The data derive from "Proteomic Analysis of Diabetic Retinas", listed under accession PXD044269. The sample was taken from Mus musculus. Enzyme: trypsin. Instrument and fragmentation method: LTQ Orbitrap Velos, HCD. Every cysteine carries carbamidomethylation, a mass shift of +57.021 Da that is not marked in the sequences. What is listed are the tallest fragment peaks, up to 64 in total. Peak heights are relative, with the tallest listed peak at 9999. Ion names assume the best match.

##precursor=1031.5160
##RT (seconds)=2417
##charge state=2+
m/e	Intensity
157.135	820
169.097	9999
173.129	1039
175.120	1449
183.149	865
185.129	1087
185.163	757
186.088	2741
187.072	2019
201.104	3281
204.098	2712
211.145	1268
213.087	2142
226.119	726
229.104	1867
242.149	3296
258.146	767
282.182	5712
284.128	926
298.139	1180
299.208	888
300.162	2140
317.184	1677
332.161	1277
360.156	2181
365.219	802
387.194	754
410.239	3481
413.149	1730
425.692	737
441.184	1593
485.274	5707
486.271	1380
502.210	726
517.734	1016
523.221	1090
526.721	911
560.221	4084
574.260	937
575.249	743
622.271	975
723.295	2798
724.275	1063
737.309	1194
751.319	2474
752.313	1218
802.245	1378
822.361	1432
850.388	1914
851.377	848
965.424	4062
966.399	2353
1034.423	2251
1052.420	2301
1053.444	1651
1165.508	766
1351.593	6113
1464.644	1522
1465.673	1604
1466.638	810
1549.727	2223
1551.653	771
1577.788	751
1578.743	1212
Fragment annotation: {"y2": 204.098, "y3": 317.184, "y5": 485.274, "b4": 441.184, "b6": 751.319, "b7": 850.388, "b8": 965.424, "b9": 1052.420, "b10": 1165.508, "b12": 1351.593, "b13": 1464.644, "y2-H2O": 186.088, "y2-NH3": 187.072, "b2-H2O": 229.104, "b9-H2O": 1034.423, "LPA internal": 282.182, "PALQ internal": 410.239}
Candidate sequences:
- M(+15.99)VPD(-18.01)FYVDSIADLLPALQG, probability 0.75
Measured neutral mass: 2061.017 Da